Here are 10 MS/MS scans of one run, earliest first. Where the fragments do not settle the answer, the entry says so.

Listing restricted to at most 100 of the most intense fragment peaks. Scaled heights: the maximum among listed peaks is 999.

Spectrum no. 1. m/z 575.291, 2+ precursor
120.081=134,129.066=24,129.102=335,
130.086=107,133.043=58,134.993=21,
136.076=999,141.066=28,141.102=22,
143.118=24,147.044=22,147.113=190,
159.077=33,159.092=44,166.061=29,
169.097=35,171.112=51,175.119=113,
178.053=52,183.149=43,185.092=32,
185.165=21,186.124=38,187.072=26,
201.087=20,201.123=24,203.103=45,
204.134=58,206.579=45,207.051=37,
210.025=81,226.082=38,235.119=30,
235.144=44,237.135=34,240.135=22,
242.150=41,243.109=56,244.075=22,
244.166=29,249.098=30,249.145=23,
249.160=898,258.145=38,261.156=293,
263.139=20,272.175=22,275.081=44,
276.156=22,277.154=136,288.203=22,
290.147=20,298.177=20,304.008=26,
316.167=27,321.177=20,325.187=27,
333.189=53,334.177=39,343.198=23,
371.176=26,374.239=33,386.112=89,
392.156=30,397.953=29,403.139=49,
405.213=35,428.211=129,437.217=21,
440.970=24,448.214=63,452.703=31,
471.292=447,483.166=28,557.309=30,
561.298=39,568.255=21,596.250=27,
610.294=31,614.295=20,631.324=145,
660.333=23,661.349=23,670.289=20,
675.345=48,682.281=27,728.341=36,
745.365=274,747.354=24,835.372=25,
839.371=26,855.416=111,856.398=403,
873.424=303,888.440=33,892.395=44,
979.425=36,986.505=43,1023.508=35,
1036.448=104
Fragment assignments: 147.113 -> y1, 204.134 -> y2, 261.156 -> y3, 374.239 -> y4, 471.292 -> y5, 631.324 -> y6, 316.167 -> y6^2+, 745.365 -> y7, 873.424 -> y8, 437.217 -> y8^2+, 986.505 -> y9, 277.154 -> b2, 405.213 -> b3, 129.102 -> y1-18, 130.086 -> y1-17, 186.124 -> y2-18, 614.295 -> y6-17, 728.341 -> y7-17, 856.398 -> y8-17, 249.160 -> a2, 143.118 -> internal LG-28, 171.112 -> internal LG, 242.150 -> internal IQ, 243.109 -> internal QN, 275.081 -> internal NC(cam), 325.187 -> internal PLGG, 371.176 -> internal C(cam)PL, 403.139 -> internal QNC(cam), 133.043 -> immonium C(cam), 136.076 -> immonium Y
Potential peptides:
1. YIQNC(cam)PLGGK | 0.99
Mods: carbamidomethylation on C5; Chemical formula: C50H80N14O15S; Species: Homo sapiens; Measured neutral mass: 1148.567 Da

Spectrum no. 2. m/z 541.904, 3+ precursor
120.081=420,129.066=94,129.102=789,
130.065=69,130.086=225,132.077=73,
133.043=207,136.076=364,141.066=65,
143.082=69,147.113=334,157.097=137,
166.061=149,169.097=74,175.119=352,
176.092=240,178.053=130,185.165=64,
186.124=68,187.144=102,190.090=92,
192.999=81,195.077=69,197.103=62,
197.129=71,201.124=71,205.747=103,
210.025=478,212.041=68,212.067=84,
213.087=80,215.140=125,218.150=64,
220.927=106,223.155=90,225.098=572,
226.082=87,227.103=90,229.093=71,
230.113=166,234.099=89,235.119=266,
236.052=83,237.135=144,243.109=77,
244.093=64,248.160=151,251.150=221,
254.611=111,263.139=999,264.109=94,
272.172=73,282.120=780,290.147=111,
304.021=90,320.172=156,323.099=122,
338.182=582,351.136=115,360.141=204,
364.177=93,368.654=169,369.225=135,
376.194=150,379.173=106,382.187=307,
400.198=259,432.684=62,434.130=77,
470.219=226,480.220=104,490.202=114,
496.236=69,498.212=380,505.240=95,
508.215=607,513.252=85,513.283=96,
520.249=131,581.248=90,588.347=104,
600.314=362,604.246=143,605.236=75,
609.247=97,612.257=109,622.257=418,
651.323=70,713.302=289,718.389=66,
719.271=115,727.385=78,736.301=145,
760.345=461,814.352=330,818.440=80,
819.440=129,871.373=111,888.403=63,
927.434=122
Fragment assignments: 263.139 -> y2, 400.198 -> y3, 513.283 -> y4, 600.314 -> y5, 760.345 -> y6, 888.403 -> y7, 225.098 -> b2, 282.120 -> b3, 379.173 -> b4, 190.090 -> b4^2+, 508.215 -> b5, 254.611 -> b5^2+, 622.257 -> b6, 736.301 -> b7, 368.654 -> b7^2+, 432.684 -> b8^2+, 382.187 -> y3-18, 871.373 -> y7-17, 264.109 -> b3-18, 490.202 -> b5-18, 604.246 -> b6-18, 605.236 -> b6-17, 719.271 -> b7-17, 360.141 -> b7-17^2+, 197.103 -> a2, 480.220 -> a5, 320.172 -> internal SLH-18, 338.182 -> internal SLH, 498.212 -> internal C(cam)SLH, 120.081 -> immonium F, 133.043 -> immonium C(cam)
Potential peptides:
1. HSGPENNQC(cam)SLHPF | 0.99
Mods: carbamidomethylation on C9; Chemical formula: C68H98N22O23S; Species: Homo sapiens; Measured neutral mass: 1622.690 Da

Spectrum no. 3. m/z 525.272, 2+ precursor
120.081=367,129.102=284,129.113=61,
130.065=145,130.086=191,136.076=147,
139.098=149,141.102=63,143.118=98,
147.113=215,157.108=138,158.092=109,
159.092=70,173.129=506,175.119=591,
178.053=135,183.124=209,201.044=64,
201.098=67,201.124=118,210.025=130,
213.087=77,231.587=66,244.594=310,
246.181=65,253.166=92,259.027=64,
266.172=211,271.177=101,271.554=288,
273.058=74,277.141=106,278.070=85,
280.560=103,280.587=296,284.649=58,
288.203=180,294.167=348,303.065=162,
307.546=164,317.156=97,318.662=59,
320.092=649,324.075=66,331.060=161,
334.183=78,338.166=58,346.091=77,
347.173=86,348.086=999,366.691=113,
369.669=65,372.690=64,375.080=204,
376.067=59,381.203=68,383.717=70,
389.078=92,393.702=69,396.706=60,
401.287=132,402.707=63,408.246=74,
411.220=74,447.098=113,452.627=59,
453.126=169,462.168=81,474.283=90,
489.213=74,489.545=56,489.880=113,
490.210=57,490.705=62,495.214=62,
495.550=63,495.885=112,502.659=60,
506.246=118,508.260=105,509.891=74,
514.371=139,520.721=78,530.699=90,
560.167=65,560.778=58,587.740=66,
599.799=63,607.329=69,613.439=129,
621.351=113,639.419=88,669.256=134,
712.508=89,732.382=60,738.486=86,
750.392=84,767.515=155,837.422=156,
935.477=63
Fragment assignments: 175.119 -> y1, 288.203 -> y2, 474.283 -> y3, 621.351 -> y4, 750.392 -> y5, 837.422 -> y6, 157.108 -> y1-18, 158.092 -> y1-17, 271.177 -> y2-17, 732.382 -> y5-18, 366.691 -> y5-18^2+, 120.081 -> immonium F, 129.113 -> immonium R, 159.092 -> immonium W
Potential peptides:
1. NPSEFWIR picked at isotope +1 | 0.85
Mods: none; Chemical formula: C49H69N13O13; Species: Homo sapiens; Measured neutral mass: 1048.529 Da (M+1 peak)

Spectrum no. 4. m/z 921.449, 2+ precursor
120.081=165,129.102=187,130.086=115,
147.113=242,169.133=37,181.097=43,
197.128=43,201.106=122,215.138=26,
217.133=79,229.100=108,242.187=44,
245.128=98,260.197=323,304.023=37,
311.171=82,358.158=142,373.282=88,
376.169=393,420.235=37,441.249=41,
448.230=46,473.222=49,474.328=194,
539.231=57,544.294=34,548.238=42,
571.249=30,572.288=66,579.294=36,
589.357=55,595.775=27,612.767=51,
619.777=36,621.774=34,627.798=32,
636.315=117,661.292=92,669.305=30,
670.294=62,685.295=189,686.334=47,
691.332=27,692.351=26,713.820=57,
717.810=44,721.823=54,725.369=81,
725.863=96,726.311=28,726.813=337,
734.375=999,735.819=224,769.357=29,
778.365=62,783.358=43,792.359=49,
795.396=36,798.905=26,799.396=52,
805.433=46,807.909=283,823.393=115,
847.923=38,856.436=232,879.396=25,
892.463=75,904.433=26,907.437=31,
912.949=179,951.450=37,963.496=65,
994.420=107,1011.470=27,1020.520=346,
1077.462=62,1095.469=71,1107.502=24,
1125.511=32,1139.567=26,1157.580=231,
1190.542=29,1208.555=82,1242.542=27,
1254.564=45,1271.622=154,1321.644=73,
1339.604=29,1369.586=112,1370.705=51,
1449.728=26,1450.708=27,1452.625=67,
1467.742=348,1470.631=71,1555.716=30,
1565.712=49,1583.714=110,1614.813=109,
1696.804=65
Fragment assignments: -
Potential peptides: unknown
Measured neutral mass: 1840.883 Da

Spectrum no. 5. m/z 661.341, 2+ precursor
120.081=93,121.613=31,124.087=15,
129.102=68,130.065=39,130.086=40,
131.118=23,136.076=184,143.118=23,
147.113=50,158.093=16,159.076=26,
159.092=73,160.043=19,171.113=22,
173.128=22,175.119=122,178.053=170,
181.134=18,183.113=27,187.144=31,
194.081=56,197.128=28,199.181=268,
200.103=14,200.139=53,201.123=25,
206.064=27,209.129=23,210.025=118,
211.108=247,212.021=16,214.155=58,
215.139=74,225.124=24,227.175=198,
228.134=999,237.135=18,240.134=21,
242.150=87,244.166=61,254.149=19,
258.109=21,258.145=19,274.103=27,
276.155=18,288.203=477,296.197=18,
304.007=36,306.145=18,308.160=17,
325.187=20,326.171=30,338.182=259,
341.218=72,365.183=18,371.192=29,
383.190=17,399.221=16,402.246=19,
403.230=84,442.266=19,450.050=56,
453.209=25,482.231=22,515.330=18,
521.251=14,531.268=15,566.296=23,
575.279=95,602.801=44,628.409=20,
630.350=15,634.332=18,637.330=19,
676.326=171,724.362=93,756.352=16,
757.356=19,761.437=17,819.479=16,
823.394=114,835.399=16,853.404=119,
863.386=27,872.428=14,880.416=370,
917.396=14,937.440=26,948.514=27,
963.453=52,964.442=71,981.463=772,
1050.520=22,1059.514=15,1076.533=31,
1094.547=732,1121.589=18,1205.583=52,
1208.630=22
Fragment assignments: 175.119 -> y1, 288.203 -> y2, 403.230 -> y3, 575.279 -> y5, 676.326 -> y6, 823.394 -> y7, 880.416 -> y8, 981.463 -> y9, 1094.547 -> y10, 228.134 -> b2, 341.218 -> b3, 442.266 -> b4, 158.093 -> y1-17, 863.386 -> y8-17, 963.453 -> y9-18, 964.442 -> y9-17, 482.231 -> y9-18^2+, 1076.533 -> y10-18, 1205.583 -> y11-17, 602.801 -> y11-18^2+, 211.108 -> b2-17, 200.139 -> a2, 159.076 -> internal TG, 187.144 -> internal IT-28, 197.128 -> internal IT-18, 214.155 -> internal QI-28, 215.139 -> internal IT, 242.150 -> internal QI, 274.103 -> internal TGD, 306.145 -> internal TGF, 120.081 -> immonium F
Potential peptides:
1. VQITGFTGDDLR | 0.99
Mods: none; Chemical formula: C57H92N16O20; Species: Homo sapiens; Measured neutral mass: 1320.667 Da

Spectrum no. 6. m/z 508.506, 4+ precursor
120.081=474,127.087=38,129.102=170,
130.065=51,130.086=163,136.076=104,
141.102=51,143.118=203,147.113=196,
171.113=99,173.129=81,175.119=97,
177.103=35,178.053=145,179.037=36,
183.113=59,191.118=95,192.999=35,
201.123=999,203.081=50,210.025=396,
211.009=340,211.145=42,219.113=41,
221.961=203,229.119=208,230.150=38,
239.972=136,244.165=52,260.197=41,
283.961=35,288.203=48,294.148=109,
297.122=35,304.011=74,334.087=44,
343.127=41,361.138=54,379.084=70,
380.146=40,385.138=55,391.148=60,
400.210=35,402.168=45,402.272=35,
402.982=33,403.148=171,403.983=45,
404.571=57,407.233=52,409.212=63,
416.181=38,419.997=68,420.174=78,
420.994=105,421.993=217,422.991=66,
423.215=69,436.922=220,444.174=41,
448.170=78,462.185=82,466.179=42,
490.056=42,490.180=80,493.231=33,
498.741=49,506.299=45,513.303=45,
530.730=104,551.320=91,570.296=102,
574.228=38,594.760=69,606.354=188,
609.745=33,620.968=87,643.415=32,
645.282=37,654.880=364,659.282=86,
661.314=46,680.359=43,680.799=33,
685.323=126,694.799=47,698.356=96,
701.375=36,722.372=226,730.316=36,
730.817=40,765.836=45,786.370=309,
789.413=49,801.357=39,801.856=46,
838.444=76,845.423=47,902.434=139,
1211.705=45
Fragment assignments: 147.113 -> y1, 260.197 -> y2, 402.272 -> y4, 643.415 -> y6, 902.434 -> y16^2+, 620.968 -> y17^3+, 171.113 -> b2, 530.730 -> b10^2+, 594.760 -> b11^2+, 659.282 -> b12^2+, 694.799 -> b13^2+, 129.102 -> y1-18, 130.086 -> y1-17, 513.303 -> y5-17, 143.118 -> a2, 120.081 -> immonium F
Potential peptides:
1. AVGPHQFLGDQEAIQAAIK + a calcium ion in place of two protons (+37.947 Da) (site open) | 0.75
Measured neutral mass: 2029.995 Da

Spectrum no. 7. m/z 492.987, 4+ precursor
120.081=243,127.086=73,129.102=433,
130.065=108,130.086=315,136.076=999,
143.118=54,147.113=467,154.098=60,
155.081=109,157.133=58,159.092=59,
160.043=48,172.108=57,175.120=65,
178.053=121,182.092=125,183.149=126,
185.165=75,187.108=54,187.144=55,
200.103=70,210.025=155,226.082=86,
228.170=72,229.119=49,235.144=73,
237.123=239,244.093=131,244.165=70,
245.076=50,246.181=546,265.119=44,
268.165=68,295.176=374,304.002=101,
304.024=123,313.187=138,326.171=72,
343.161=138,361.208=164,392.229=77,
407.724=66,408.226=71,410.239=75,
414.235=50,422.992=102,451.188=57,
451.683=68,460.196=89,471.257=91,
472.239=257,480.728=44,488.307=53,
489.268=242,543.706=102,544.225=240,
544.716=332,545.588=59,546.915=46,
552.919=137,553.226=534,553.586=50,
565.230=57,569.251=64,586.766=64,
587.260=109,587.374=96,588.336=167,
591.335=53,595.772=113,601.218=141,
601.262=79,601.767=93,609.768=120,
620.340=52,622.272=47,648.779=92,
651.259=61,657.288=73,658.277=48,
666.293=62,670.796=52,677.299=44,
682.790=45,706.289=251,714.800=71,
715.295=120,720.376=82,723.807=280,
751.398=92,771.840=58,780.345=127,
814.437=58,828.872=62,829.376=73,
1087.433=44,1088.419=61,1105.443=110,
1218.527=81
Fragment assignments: 147.113 -> y1, 246.181 -> y2, 361.208 -> y3, 489.268 -> y4, 588.336 -> y5, 751.398 -> y6, 601.767 -> y10^2+, 666.293 -> y11^2+, 723.807 -> y12^2+, 780.345 -> y13^2+, 828.872 -> y14^2+, 200.103 -> b2, 313.187 -> b3, 410.239 -> b4, 1105.443 -> b10, 1218.527 -> b11, 129.102 -> y1-18, 130.086 -> y1-17, 228.170 -> y2-18, 471.257 -> y4-18, 472.239 -> y4-17, 657.288 -> y11-18^2+, 714.800 -> y12-18^2+, 715.295 -> y12-17^2+, 771.840 -> y13-17^2+, 182.092 -> b2-18, 295.176 -> b3-18, 392.229 -> b4-18, 620.340 -> b6-18, 1087.433 -> b10-18, 1088.419 -> b10-17, 172.108 -> a2, 226.082 -> internal EN-18, 229.119 -> internal LD, 244.093 -> internal EN, 245.076 -> internal DE, 326.171 -> internal PLD, 343.161 -> internal VQD, 136.076 -> immonium Y, 829.376 -> y14^2+ isotope
Potential peptides:
1. QAIPLDENEGIYVQDVK + a calcium ion in place of two protons (+37.947 Da) (site open) | 0.90
Species: Homo sapiens; Measured neutral mass: 1967.919 Da

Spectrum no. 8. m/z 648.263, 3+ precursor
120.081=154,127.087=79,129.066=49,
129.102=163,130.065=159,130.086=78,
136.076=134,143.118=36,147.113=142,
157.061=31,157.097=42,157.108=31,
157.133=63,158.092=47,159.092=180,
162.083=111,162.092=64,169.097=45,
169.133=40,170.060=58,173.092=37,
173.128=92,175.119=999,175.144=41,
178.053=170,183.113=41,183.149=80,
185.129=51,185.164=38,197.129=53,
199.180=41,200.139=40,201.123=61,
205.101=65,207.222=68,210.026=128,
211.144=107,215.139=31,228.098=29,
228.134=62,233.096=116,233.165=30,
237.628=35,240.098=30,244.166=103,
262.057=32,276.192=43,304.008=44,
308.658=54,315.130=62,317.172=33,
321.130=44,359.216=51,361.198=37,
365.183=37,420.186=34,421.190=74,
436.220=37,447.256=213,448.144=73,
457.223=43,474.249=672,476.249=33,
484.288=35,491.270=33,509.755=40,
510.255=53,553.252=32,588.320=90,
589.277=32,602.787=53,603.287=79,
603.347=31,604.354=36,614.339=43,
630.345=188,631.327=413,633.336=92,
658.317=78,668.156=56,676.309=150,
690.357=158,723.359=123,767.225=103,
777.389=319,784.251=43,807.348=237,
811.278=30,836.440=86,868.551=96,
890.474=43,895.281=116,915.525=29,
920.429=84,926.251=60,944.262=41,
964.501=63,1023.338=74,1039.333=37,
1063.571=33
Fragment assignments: 175.119 -> y1, 474.249 -> y4, 237.628 -> y4^2+, 589.277 -> y5, 676.309 -> y6, 807.348 -> y7, 920.429 -> y8, 668.156 -> b6, 767.225 -> b7, 895.281 -> b8, 1023.338 -> b9, 157.108 -> y1-18, 158.092 -> y1-17, 457.223 -> y4-17
Potential peptides:
1. AMADPEVQQIMSDPAMR and an iron(III) ion in place of three protons (+52.911 Da), position not fixed by the fragments | 0.90
Species: Homo sapiens; Measured neutral mass: 1941.767 Da

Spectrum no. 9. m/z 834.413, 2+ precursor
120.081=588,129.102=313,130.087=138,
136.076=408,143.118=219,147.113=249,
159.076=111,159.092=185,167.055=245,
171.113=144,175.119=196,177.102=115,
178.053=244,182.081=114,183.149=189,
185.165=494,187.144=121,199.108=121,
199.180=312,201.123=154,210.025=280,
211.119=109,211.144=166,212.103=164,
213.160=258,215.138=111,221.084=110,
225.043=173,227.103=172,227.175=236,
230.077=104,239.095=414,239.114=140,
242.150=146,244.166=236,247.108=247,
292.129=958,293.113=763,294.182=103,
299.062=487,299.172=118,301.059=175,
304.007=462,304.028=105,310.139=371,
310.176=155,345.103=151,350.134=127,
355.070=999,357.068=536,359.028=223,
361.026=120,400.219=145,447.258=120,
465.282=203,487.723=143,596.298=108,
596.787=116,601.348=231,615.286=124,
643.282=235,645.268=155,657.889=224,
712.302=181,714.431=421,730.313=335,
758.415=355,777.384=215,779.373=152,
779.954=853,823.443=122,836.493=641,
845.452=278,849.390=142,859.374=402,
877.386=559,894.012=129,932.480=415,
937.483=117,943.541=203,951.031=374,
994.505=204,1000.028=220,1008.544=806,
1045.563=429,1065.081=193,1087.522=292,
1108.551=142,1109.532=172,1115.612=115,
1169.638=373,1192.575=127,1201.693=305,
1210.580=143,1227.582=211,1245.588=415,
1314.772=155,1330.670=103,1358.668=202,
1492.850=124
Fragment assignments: 182.081 -> y1, 310.139 -> y2, 350.134 -> b3, 643.282 -> b6, 730.313 -> b7, 877.386 -> b8, 487.723 -> b9^2+, 1087.522 -> b10, 1245.588 -> b12, 1358.668 -> b13, 292.129 -> y2-18, 293.113 -> y2-17, 712.302 -> b7-18, 859.374 -> b8-18, 1227.582 -> b12-18, 615.286 -> a6, 849.390 -> a8, 1330.670 -> a13, 299.172 -> internal GIQ, 400.219 -> internal TGIQ, 120.081 -> immonium F, 136.076 -> immonium Y
Potential peptides:
1. SFDVGHSFPITGIQY | 0.99
Mods: none; Chemical formula: C78H110N18O23; Species: Homo sapiens; Measured neutral mass: 1666.811 Da

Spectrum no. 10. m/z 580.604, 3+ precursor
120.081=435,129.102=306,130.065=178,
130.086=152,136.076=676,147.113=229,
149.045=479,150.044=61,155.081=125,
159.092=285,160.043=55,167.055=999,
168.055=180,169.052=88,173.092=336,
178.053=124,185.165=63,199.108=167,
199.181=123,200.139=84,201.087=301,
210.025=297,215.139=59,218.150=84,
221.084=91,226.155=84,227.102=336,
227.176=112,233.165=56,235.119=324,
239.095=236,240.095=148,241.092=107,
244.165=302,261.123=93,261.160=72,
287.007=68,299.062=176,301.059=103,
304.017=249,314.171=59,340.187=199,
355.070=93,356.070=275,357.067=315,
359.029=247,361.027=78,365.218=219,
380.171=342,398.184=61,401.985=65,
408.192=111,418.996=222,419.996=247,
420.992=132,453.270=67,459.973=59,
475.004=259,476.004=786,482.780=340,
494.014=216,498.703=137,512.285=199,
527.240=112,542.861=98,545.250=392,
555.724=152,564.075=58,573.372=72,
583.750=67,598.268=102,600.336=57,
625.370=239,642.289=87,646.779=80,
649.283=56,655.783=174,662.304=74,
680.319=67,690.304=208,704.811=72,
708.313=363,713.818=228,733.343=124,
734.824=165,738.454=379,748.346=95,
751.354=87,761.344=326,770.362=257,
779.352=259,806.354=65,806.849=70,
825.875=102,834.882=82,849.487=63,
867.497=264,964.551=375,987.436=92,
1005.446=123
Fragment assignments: 147.113 -> y1, 244.165 -> y2, 713.818 -> y11^2+, 770.362 -> y12^2+, 834.882 -> y13^2+, 201.087 -> b2, 314.171 -> b3, 129.102 -> y1-18, 130.086 -> y1-17, 226.155 -> y2-18, 583.750 -> y9-18^2+, 704.811 -> y11-18^2+, 825.875 -> y13-18^2+, 173.092 -> a2, 159.092 -> immonium W
Potential peptides:
1. AELLETWDNISWPK plus a calcium ion in place of two protons (+37.947 Da), site not determined | 0.40
Measured neutral mass: 1738.790 Da

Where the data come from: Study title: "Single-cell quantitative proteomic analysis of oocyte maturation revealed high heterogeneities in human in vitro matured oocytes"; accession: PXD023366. In terms of species, the sample is from Homo sapiens. The peptides result from digestion with trypsin. Data were collected with HCD fragmentation on Q Exactive HF.